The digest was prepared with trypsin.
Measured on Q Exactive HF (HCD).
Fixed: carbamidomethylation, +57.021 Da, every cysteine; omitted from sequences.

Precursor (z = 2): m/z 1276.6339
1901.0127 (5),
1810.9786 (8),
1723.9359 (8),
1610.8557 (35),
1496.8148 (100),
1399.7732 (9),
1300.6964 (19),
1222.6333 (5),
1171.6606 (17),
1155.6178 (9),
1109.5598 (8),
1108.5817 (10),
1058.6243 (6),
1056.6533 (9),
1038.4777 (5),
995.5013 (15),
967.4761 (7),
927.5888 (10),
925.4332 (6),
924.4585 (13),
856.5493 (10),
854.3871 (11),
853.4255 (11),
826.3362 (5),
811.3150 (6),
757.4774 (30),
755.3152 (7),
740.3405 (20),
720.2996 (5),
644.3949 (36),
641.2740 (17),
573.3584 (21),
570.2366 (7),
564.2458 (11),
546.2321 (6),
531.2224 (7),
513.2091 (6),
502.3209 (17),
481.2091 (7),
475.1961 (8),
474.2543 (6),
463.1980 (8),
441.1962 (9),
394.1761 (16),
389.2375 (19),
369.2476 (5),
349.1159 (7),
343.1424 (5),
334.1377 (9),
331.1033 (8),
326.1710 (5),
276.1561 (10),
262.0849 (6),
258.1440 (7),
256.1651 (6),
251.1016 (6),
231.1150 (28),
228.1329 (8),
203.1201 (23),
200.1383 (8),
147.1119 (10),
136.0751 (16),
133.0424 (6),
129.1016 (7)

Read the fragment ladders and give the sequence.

The precursor is at m/z 1276.6339, its charge is 2+, and its neutral mass is 2551.253 Da.

y series, reading in from the C-terminus, initial value water plus a proton (19.018):
y1 147.1119: +128.0941 = K
y2 276.1561: +129.0442 = E
y3 389.2375: +113.0814 = L/I
y4 502.3209: +113.0834 = L/I
y5 573.3584: +71.0375 = A
y6 644.3949: +71.0365 = A
y7 757.4774: +113.0825 = L/I
y8 856.5493: +99.0719 = V
y9 927.5888: +71.0395 = A
y11 1171.6606: +244.0718 = a gap that could be D + E, or M(+15.99) + P
y12 1300.6964: +129.0358 = E
y13 1399.7732: +99.0768 = V
y14 1496.8148: +97.0416 = P
y15 1610.8557: +114.0409 = N
y16 1723.9359: +113.0802 = L/I
y17 1810.9786: +87.0427 = S
From the final y ion to the whole peptide (MH+): 741.28 = an unresolved gap

In the b series, reading runs from the N-terminus and begins at a proton (1.007):
b2 231.1150: +230.1077 = a gap that could be E + T, or M + V
b3 394.1761: +163.0611 = Y
b4 481.2091: +87.0330 = S

b 481.2091 plus y 1810.9786 differs from the neutral mass plus two protons by 261.08 = a gap that could be C(+57.02) + T, or M(+15.99) + N

These steps get as far as <230.1077>YS<261.08>SLNPVE<244.0718>AVLAALLEK, leaving the gaps open. L = Leu or Ile.

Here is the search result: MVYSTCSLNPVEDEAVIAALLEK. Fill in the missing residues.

MV weighs 230.109, for the gap of 230.1077.
TC(cam) weighs 261.078, for the gap of 261.08.
DE weighs 244.070, for the gap of 244.0718.
The whole peptide comes to 2551.255 Da, against 2551.253 measured.

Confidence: fairly confident
Labelled peaks: y1-H2O (129.1016), imm C(cam) (133.0424), imm Y (136.0751), y1 (147.1119), LN-CO internal (200.1383), a2 (203.1201), LN internal (228.1329), b2 (231.1150), YS internal (251.1016), IAA internal (256.1651), y2-H2O (258.1440), TC internal (262.0849), y2 (276.1561), PVE internal (326.1710), STC-H2O internal (331.1033), STC internal (349.1159), IAAL internal (369.2476), y3 (389.2375), b3 (394.1761), PVED internal (441.1962), b4-H2O (463.1980), CSLN internal (475.1961), b4 (481.2091), y4 (502.3209), b5-H2O (564.2458), PVEDE internal (570.2366), y5 (573.3584), PVEDEA internal (641.2740), y6 (644.3949), y7 (757.4774), b7-H2O (811.3150), y8 (856.5493), y9 (927.5888), y11 (1171.6606), y12 (1300.6964), y13 (1399.7732), y14 (1496.8148), y15 (1610.8557), y16 (1723.9359), y17 (1810.9786)